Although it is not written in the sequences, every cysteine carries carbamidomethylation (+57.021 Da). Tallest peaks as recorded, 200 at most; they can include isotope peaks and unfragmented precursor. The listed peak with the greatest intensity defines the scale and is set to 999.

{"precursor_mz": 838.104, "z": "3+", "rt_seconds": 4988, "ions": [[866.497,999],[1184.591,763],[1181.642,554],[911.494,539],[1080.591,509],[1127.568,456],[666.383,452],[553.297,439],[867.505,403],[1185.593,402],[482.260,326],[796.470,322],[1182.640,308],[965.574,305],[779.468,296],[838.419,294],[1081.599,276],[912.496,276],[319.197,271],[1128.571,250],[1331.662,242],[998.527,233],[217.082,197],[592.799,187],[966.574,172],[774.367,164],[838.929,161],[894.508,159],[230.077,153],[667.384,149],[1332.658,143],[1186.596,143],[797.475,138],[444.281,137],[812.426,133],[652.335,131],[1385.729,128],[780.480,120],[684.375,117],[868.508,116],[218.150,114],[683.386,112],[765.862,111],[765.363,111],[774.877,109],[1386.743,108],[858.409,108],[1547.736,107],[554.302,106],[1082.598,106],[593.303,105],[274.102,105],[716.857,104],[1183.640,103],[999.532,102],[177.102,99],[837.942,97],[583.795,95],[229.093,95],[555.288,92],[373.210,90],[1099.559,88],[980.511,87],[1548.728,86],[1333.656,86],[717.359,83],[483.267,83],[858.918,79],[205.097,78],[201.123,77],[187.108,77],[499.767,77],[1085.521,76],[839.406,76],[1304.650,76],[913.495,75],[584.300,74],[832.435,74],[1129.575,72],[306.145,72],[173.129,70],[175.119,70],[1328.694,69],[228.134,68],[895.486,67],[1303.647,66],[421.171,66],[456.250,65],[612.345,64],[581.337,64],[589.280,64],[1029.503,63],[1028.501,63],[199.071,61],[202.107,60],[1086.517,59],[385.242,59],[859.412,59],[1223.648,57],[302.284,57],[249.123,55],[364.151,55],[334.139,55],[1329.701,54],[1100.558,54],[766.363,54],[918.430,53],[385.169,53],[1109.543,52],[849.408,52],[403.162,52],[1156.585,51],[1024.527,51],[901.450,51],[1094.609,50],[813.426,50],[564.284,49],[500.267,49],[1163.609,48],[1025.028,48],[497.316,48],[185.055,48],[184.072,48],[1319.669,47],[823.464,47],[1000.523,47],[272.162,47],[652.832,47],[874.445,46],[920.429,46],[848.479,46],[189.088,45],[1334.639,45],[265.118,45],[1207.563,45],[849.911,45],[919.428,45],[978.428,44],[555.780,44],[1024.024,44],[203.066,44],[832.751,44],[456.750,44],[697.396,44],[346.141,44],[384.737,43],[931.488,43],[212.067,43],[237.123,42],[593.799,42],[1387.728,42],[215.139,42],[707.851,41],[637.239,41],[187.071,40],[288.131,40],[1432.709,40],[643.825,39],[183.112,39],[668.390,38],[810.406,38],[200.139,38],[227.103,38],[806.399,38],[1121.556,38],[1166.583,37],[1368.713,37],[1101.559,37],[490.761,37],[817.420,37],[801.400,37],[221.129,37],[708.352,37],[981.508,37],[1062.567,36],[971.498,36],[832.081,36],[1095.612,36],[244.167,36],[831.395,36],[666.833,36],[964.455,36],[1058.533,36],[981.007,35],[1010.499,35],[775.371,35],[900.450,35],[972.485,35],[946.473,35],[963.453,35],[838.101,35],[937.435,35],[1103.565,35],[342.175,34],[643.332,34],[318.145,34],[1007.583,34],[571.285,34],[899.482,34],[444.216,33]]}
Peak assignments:
218.150,y2 +AK
319.197,y3 +T
482.260,y4 +Y
553.297,y5 +A
666.383,y6 +L
779.468,y7 +I
866.497,y8 +S
965.574,y9 +V
1080.591,y10 +D
1181.642,y11 +T
1385.729,y13 +GF
801.400,y15^2 +SE
228.134,b3 +VGA
497.316,b5 +IR
612.345,b6 +D
683.386,b7 +A
796.470,b8 +L
911.494,b9 +D
456.250,b9^2
998.527,b10 +S
499.767,b10^2
1127.568,b11 +E
564.284,b11^2
1184.591,b12 +G
592.799,b12^2
1331.662,b13 +F
1432.709,b14 +T
716.857,b14^2
1547.736,b15 +D
774.367,b15^2
980.511,b19^2
201.123,y2-NH3
848.479,y8-H2O
1368.713,y13-NH3
490.761,b10-H2O^2
555.288,b11-H2O^2
555.780,b11-NH3^2
1166.583,b12-H2O
583.795,b12-H2O^2
707.851,b14-H2O^2
765.363,b15-H2O^2
858.409,b17-H2O^2
971.498,b19-H2O^2
200.139,a3
832.435,precursor-NH3^3
838.101,precursor^3
177.102,internal-GF-CO
185.055,internal-DS-H2O
187.071,internal-DA
187.108,internal-VS
189.088,internal-SE-CO
199.071,internal-SE-H2O
203.066,internal-DS
205.097,internal-GF
217.082,internal-SE
221.129,internal-FT-CO
237.123,internal-YT-CO
249.123,internal-FT
265.118,internal-YT
274.102,internal-SEG
306.145,internal-GFT
334.139,internal-EGF
346.141,internal-FTD-H2O
364.151,internal-FTD
385.242,internal-SILA
421.171,internal-SEGF
456.750,b9^2 iso1
483.267,y4 iso1
500.267,b10^2 iso1
554.302,y5 iso1
584.300,b12-H2O^2 iso1
593.303,b12^2 iso1
593.799,b12^2 iso2
667.384,y6 iso1
668.390,y6 iso2
708.352,b14-H2O^2 iso1
717.359,b14^2 iso1
765.862,b15-H2O^2 iso1
766.363,b15-H2O^2 iso2
797.475,b8 iso1
858.918,b17-H2O^2 iso1
859.412,b17-H2O^2 iso2
867.505,y8 iso1
868.508,y8 iso2
912.496,b9 iso1
913.495,b9 iso2
966.574,y9 iso1
981.007,b19^2 iso1
981.508,b19^2 iso2
999.532,b10 iso1
1081.599,y10 iso1
1082.598,y10 iso2
1128.571,b11 iso1
1129.575,b11 iso2
1182.640,y11 iso1
1183.640,y11 iso2
1185.593,b12 iso1
1186.596,b12 iso2
1332.658,b13 iso1
1333.656,b13 iso2
1386.743,y13 iso1
1548.728,b15 iso1
Proposed peptide: VGAIRDALDSEGFTDVSILAYTAK
Confidence: 99%
Other contenders: none found
Mods: none | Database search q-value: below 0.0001 | Protein: Delta-aminolevulinic acid dehydratase (ALAD, D8LEC7) | Residues: 256-279 | Observed mass: 2511.290 Da | Residues the ladder does not order: V1-A3, I4-R5, A23-K24

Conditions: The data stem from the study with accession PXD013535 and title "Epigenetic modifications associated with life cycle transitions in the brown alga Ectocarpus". In terms of species, the sample is from Ectocarpus siliculosus. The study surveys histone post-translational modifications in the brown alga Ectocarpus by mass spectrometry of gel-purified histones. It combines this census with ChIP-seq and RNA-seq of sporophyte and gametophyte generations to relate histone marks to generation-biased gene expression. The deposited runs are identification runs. Proteolytic enzyme: trypsin. Setup: Q Exactive HF-X, HCD.